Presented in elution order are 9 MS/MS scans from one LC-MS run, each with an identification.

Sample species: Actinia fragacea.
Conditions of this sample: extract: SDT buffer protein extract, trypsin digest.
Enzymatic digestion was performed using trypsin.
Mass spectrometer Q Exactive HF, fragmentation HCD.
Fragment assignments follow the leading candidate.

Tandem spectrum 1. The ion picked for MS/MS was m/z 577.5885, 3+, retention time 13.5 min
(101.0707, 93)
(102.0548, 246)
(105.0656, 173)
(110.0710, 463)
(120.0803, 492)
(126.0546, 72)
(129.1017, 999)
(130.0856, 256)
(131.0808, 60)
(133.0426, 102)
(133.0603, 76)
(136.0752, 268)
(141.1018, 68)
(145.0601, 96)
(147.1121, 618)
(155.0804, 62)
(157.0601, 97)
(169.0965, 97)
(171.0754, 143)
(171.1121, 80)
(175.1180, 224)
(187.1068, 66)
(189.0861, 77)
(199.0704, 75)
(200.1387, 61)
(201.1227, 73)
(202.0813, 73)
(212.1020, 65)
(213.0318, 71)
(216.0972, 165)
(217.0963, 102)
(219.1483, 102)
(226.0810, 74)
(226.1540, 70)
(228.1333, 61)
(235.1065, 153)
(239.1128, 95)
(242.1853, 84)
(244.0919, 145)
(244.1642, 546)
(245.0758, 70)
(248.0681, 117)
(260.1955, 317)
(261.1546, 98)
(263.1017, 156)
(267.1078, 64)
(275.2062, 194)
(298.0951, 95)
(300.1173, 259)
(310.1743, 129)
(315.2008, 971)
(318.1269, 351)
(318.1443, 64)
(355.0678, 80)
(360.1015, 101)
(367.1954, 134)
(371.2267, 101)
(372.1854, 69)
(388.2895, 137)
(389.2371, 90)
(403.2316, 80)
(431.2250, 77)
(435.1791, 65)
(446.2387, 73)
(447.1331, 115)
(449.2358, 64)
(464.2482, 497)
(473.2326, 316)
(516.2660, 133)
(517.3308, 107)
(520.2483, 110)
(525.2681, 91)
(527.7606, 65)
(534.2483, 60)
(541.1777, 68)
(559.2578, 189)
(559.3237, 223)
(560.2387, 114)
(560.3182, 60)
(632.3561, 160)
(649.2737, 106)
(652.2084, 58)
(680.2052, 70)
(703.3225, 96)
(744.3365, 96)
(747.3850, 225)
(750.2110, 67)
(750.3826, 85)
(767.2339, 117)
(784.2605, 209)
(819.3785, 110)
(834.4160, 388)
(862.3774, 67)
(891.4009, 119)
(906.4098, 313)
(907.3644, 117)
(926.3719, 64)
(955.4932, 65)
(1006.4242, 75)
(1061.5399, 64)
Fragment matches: 147.1121: y1; 275.2062: y2; 388.2895: y3; 517.3308: y4; 632.3561: y5; 747.3850: y6; 834.4160: y7; 1061.5399: y9; 744.3365: y12++; 244.0919: b2; 541.1777: b4; 784.2605: b6; 129.1017: y1-H2O; 130.0856: y1-NH3; 226.0810: b2-H2O; 652.2084: b5-H2O; 767.2339: b6-NH3; 216.0972: a2; 360.1015: int(DDE); 371.2267: int(ELK); 447.1331: int(SDDE); 102.0548: Imm-E; 110.0710: Imm-H; 133.0426: Imm-C(cam)
Candidate peptides:
1. NEC(cam)HENLSDDELKK: 99%
Calculated mass: 1729.7577 Da | Explained intensity: 33%

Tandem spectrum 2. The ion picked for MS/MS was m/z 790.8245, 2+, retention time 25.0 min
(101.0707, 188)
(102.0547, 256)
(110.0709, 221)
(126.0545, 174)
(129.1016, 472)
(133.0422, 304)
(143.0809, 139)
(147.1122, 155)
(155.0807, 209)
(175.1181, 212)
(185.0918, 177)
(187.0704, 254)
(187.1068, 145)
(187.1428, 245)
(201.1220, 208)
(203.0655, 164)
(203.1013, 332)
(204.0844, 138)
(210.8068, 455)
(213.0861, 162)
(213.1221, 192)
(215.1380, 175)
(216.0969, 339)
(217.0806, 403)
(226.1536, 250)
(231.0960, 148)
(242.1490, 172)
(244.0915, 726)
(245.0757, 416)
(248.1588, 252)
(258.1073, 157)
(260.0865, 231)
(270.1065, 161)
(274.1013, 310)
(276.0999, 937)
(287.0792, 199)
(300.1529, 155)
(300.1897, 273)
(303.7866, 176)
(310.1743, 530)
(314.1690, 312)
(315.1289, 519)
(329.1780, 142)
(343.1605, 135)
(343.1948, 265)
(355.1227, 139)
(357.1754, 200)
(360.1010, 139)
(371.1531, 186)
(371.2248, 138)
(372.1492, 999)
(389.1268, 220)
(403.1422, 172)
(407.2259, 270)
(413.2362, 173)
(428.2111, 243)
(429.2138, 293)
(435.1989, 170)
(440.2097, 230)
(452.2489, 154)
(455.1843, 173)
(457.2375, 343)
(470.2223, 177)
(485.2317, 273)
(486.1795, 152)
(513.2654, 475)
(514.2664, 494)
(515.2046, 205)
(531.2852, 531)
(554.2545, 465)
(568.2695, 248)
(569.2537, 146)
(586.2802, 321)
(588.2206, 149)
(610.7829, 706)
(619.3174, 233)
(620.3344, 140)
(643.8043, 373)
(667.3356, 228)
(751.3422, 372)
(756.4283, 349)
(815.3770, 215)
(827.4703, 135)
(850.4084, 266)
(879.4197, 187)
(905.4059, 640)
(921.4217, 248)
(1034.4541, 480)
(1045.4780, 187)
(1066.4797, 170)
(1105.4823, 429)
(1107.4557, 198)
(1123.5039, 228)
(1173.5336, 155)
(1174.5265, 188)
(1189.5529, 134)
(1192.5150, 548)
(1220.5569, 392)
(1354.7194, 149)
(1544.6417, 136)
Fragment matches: 175.1181: y1; 435.1989: y3; 619.3174: y5; 905.4059: y8; 1034.4541: y9; 1105.4823: y10; 1192.5150: y11; 203.0655: b2; 260.0865: b3; 389.1268: b4; 102.0547: Imm-E
Candidate peptides:
1. SDGESAEGNDLAMER: 90%
Calculated mass: 1579.6420 Da | Explained intensity: 13%

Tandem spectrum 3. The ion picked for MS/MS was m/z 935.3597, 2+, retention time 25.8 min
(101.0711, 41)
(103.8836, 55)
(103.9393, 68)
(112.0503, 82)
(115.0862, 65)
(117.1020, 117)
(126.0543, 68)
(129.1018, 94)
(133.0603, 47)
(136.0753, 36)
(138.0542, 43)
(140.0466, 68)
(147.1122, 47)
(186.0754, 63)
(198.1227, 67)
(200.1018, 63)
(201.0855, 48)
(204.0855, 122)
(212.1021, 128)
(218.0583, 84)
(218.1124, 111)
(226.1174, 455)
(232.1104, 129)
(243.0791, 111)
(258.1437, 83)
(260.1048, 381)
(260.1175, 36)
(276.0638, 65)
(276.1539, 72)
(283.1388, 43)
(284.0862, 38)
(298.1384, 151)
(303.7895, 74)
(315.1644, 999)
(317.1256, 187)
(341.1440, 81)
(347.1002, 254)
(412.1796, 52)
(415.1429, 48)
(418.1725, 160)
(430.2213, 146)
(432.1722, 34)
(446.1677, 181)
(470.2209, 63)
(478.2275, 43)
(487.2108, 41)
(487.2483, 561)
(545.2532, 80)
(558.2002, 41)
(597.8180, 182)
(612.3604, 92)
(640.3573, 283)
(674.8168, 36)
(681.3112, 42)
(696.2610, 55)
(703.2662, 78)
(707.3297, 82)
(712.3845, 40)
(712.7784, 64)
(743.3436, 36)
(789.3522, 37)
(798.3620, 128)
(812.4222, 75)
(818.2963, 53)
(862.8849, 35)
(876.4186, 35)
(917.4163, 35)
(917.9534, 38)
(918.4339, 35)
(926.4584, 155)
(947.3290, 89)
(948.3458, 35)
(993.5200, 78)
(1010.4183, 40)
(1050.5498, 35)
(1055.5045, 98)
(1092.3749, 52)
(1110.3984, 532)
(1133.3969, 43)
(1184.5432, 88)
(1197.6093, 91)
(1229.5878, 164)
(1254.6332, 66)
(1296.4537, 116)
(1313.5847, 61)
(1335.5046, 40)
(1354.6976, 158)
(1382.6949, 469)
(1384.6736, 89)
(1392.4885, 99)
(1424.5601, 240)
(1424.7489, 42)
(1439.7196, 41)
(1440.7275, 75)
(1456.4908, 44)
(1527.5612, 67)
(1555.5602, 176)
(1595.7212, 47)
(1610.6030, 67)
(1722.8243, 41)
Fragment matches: 218.1124: y2; 315.1644: y3; 478.2275: y4; 1010.4183: y8; 1424.5601: y12; 712.7784: y12++; 260.1048: b2; 317.1256: b3; 446.1677: b4; 1392.4885: b12; 1555.5602: b13; 200.1018: y2-H2O; 201.0855: y2-NH3; 298.1384: y3-NH3; 818.2963: b14-NH3++; 232.1104: a2; 418.1725: a4; 1527.5612: a13; 347.1002: int(C(cam)GE); 415.1429: int(PDSD); 703.2662: int(PDSDC(cam)K); 101.0711: Imm-Q; 136.0753: Imm-Y
Candidate peptides:
1. VC(cam)GEPDSDC(cam)KDEYPQA: 90%
Calculated mass: 1868.7193 Da | Explained intensity: 33%

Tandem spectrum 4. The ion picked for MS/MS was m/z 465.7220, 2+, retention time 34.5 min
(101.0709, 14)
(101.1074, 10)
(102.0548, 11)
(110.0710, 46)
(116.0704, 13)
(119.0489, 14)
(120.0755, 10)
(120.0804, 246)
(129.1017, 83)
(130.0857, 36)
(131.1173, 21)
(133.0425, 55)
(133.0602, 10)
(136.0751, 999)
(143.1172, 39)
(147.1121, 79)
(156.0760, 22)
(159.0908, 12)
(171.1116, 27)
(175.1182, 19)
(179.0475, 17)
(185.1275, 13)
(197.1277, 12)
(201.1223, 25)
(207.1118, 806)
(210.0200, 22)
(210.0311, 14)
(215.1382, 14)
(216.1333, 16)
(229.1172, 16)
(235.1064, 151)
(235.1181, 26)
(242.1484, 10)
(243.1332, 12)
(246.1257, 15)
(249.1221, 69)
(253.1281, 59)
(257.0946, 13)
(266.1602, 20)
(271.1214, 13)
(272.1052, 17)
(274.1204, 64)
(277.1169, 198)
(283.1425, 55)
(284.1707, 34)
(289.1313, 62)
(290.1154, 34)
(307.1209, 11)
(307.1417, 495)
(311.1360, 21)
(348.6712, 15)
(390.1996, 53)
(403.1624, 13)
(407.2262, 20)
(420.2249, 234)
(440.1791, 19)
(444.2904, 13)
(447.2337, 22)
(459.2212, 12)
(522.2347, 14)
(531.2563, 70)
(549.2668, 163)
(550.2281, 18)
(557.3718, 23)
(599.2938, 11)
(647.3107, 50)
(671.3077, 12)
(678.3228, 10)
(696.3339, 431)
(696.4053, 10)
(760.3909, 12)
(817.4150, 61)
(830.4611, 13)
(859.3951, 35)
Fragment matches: 147.1121: y1; 307.1417: y2; 420.2249: y3; 549.2668: y4; 696.3339: y5; 348.6712: y5++; 859.3951: y6; 235.1064: b2; 129.1017: y1-H2O; 130.0857: y1-NH3; 289.1313: y2-H2O; 290.1154: y2-NH3; 531.2563: y4-H2O; 678.3228: y5-H2O; 207.1118: a2; 215.1382: int(EI-CO); 243.1332: int(EI); 246.1257: int(IC(cam)-CO); 249.1221: int(FE-CO); 274.1204: int(IC(cam)); 277.1169: int(FE); 283.1425: int(YF-CO); 311.1360: int(YF); 390.1996: int(FEI); 403.1624: int(EIC(cam)); 440.1791: int(YFE); 550.2281: int(FEIC(cam)); 101.1074: Imm-K; 102.0548: Imm-E; 120.0804: Imm-F; 133.0425: Imm-C(cam); 136.0751: Imm-Y
Candidate peptides:
1. AYFEIC(cam)K: 99%
Calculated mass: 929.4317 Da | Explained intensity: 84%

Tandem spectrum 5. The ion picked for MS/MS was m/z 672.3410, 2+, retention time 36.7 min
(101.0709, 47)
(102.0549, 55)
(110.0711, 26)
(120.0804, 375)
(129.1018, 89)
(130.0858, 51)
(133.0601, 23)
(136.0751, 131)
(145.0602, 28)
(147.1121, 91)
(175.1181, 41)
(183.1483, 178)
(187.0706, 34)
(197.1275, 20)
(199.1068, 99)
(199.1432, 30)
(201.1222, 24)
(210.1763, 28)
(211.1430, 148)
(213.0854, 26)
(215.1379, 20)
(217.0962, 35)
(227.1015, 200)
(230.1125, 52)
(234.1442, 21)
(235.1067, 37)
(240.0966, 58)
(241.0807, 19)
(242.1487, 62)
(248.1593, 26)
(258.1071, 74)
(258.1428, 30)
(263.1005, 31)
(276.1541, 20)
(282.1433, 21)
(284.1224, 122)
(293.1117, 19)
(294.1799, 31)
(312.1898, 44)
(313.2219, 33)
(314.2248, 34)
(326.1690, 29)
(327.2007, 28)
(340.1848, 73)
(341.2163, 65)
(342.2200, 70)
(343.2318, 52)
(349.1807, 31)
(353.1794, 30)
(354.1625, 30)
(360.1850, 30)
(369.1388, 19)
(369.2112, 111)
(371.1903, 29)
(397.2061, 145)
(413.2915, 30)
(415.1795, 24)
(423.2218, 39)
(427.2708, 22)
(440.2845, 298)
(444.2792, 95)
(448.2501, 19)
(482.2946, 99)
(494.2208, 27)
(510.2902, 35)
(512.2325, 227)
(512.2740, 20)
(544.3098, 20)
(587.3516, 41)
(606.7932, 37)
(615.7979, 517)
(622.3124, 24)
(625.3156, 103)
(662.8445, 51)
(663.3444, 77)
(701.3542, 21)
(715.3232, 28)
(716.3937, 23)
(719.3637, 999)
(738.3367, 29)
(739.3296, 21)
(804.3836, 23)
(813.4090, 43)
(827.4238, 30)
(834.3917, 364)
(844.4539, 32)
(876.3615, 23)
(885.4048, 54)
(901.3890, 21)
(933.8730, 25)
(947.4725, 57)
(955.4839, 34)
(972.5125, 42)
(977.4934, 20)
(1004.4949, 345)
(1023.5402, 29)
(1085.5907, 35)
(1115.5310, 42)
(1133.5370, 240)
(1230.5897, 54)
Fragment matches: 175.1181: y1; 349.1807: y3; 448.2501: y4; 622.3124: y6; 719.3637: y7; 360.1850: y7++; 834.3917: y8; 947.4725: y9; 1004.4949: y10; 1133.5370: y11; 1230.5897: y12; 615.7979: y12++; 211.1430: b2; 340.1848: b3; 397.2061: b4; 510.2902: b5; 625.3156: b6; 701.3542: y7-H2O; 1115.5310: y11-H2O; 606.7932: y12-H2O++; 977.4934: b10-H2O; 183.1483: a2; 312.1898: a3; 369.2112: a4; 482.2946: a5; 187.0706: int(EG); 199.1068: int(PE-CO); 213.0854: int(DP); 227.1015: int(PE); 284.1224: int(PEG); 326.1690: int(IDP); 371.1903: int(PSSV); 415.1795: int(EGID); 512.2325: int(PEGID); 102.0549: Imm-E
Candidate peptides:
1. LPEGIDPSSVSSR: 99%
Calculated mass: 1342.6729 Da | Explained intensity: 60%

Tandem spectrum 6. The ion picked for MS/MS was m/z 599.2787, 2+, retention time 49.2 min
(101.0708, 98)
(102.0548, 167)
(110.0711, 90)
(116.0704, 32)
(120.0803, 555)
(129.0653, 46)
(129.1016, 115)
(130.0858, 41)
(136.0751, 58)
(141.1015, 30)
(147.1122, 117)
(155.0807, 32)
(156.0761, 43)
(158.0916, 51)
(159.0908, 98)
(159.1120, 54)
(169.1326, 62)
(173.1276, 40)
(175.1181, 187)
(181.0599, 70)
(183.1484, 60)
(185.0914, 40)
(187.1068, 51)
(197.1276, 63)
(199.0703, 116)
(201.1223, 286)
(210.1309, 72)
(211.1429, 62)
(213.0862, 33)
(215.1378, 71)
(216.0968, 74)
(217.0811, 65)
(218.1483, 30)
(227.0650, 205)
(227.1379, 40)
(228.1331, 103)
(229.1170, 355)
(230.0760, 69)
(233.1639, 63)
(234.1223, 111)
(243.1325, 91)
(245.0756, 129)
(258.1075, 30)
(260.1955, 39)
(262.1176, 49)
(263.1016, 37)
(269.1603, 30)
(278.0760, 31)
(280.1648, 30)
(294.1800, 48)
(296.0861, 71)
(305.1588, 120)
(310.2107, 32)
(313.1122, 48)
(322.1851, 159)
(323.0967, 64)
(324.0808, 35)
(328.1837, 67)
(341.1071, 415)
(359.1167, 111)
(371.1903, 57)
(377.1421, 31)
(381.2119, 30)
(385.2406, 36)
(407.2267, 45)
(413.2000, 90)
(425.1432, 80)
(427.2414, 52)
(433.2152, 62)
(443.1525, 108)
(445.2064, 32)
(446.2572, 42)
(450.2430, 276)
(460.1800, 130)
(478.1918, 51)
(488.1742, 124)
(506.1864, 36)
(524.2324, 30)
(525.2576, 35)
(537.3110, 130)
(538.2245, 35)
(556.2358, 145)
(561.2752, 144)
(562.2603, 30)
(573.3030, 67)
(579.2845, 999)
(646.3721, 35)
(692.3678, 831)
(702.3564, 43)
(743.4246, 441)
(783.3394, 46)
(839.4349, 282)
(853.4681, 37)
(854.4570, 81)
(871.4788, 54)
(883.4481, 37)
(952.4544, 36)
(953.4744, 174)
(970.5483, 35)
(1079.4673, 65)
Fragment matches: 175.1181: y1; 322.1851: y2; 450.2430: y3; 579.2845: y4; 692.3678: y5; 839.4349: y6; 953.4744: y7; 245.0756: b2; 359.1167: b3; 506.1864: b4; 158.0916: y1-NH3; 305.1588: y2-NH3; 433.2152: y3-NH3; 561.2752: y4-H2O; 562.2603: y4-NH3; 227.0650: b2-H2O; 341.1071: b3-H2O; 488.1742: b4-H2O; 102.0548: a1; 217.0811: a2; 478.1918: a4; 215.1378: int(IE-CO); 230.0760: int(DN); 234.1223: int(NF-CO); 243.1325: int(IE); 258.1075: int(EQ); 262.1176: int(NF); 371.1903: int(IEQ); 377.1421: int(DNF); 101.0708: Imm-Q; 120.0803: Imm-F
Candidate peptides:
1. EDNFIEQFR: 99%
Calculated mass: 1196.5462 Da | Explained intensity: 54%

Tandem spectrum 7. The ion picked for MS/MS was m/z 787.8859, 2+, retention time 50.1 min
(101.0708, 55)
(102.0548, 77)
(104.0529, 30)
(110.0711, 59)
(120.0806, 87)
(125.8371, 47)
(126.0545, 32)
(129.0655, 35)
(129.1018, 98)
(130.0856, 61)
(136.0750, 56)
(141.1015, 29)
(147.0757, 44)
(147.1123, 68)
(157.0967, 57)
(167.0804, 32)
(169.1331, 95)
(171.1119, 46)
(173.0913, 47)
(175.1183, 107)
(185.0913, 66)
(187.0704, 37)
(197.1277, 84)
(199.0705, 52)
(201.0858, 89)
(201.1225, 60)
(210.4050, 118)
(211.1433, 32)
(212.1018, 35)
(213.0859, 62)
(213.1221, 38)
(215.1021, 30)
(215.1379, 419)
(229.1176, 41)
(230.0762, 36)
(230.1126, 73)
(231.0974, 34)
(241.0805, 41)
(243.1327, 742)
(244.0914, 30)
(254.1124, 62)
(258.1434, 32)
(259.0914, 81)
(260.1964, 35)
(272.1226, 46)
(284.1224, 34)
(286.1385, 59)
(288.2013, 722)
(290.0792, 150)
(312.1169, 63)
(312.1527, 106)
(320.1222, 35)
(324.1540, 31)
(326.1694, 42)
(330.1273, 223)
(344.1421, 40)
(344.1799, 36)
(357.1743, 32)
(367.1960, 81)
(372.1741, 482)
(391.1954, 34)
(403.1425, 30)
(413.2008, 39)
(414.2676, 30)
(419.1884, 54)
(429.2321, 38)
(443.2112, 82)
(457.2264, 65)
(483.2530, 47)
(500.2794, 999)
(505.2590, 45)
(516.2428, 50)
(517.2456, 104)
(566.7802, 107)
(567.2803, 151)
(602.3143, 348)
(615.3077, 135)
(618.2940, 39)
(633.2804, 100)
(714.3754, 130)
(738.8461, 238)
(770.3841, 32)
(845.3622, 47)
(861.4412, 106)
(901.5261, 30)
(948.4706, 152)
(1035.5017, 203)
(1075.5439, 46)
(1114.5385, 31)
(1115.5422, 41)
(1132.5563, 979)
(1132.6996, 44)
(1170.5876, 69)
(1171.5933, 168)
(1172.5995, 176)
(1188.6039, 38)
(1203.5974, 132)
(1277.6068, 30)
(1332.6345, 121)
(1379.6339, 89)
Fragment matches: 175.1183: y1; 288.2013: y2; 500.2794: y4; 615.3077: y5; 714.3754: y6; 861.4412: y7; 948.4706: y8; 1035.5017: y9; 1132.5563: y10; 566.7802: y10++; 1203.5974: y11; 1332.6345: y12; 243.1327: b2; 372.1741: b3; 443.2112: b4; 483.2530: y4-NH3; 1114.5385: y10-H2O; 215.1379: a2; 344.1799: a3; 157.0967: int(PS-CO); 167.0804: int(PS-H2O); 173.0913: int(EA-CO); 185.0913: int(PS); 201.0858: int(EA); 201.1225: int(DL-CO); 213.0859: int(DP); 215.1021: int(VD); 229.1176: int(DL); 231.0974: int(EE-CO); 241.0805: int(EE-H2O); 254.1124: int(PSS-H2O); 259.0914: int(EE); 272.1226: int(PSS); 312.1169: int(EEA-H2O); 312.1527: int(VDP); 326.1694: int(PDL); 330.1273: int(EEA); 419.1884: int(PSSF); 633.2804: int(PSSFVD); 102.0548: Imm-E; 120.0806: Imm-F; 1115.5422: y10-H2O iso1
Candidate peptides:
1. IEEAPSSFVDPDLR: 99%
Calculated mass: 1573.7624 Da | Explained intensity: 66%

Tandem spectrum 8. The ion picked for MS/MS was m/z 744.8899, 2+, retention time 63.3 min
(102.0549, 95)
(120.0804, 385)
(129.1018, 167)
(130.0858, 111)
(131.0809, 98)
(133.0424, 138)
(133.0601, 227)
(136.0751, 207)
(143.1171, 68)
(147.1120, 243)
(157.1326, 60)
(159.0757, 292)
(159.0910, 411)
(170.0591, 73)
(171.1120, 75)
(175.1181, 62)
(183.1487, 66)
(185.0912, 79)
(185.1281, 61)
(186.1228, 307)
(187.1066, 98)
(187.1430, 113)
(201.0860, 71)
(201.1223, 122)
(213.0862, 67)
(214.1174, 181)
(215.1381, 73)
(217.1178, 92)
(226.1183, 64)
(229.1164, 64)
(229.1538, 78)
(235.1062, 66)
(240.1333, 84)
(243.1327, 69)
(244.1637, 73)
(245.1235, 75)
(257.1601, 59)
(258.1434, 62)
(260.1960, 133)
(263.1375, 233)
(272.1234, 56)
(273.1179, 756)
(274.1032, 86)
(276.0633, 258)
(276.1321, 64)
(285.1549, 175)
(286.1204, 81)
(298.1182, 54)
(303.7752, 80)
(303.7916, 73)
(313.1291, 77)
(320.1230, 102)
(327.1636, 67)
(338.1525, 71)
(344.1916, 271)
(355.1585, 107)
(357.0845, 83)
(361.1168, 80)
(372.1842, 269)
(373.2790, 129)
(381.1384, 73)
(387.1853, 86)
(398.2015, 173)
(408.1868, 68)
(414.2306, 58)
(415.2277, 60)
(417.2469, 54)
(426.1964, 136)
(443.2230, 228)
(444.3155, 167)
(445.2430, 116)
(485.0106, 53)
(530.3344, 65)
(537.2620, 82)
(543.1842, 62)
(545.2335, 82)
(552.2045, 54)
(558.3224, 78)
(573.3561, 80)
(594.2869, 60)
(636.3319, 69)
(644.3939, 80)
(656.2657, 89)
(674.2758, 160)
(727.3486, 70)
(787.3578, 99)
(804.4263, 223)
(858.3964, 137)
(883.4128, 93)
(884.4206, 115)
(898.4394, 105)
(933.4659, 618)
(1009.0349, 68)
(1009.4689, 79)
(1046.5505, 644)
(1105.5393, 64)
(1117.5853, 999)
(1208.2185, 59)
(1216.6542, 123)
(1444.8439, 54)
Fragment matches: 147.1120: y1; 260.1960: y2; 373.2790: y3; 444.3155: y4; 573.3561: y5; 644.3939: y6; 804.4263: y7; 933.4659: y8; 1046.5505: y9; 1117.5853: y10; 1216.6542: y11; 159.0757: b2; 273.1179: b3; 372.1842: b4; 443.2230: b5; 129.1018: y1-H2O; 130.0858: y1-NH3; 355.1585: b4-NH3; 426.1964: b5-NH3; 131.0809: a2; 245.1235: a3; 344.1916: a4; 415.2277: a5; 272.1234: int(AEA); 285.1549: int(ANV); 361.1168: int(EC(cam)A); 102.0549: Imm-E; 133.0424: Imm-C(cam)
Candidate peptides:
1. SANVAIEC(cam)AEALLK: 99%
Calculated mass: 1487.7654 Da | Explained intensity: 47%

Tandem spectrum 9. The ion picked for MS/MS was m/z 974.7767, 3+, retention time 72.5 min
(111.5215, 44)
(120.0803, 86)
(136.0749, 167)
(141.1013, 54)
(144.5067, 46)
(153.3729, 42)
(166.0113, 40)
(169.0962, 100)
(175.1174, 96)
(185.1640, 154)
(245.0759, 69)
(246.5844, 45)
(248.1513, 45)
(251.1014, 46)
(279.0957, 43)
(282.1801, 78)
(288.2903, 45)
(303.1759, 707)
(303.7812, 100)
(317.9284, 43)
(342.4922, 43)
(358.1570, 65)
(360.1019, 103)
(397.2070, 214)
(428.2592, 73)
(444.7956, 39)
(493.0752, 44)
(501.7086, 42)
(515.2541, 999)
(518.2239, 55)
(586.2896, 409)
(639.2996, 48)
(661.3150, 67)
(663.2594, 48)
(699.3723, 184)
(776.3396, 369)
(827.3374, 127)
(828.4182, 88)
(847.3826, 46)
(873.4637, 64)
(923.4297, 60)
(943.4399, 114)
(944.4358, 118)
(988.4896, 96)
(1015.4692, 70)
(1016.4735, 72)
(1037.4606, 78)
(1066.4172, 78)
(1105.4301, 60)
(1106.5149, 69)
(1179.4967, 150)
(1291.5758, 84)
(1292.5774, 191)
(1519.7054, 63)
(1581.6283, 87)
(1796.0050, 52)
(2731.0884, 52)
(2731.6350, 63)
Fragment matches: 175.1174: y1; 303.1759: y2; 515.2541: y4; 586.2896: y5; 699.3723: y6; 828.4182: y7; 943.4399: y8; 873.4637: b8; 988.4896: b9; 185.1640: a2; 141.1013: int(PA-CO); 169.0962: int(PA); 245.0759: int(DE); 251.1014: int(YD-CO); 279.0957: int(YD); 282.1801: int(IPA); 358.1570: int(DEL); 360.1019: int(DDE); 397.2070: int(PALD); 661.3150: int(PALDTY); 136.0749: Imm-Y; 944.4358: y8 iso1
Candidate peptides:
1. VIPALDTYDPAALDDEDYDELAPDQR selected as M+2: 90%
Calculated mass: 2919.3298 Da | Explained intensity: 60%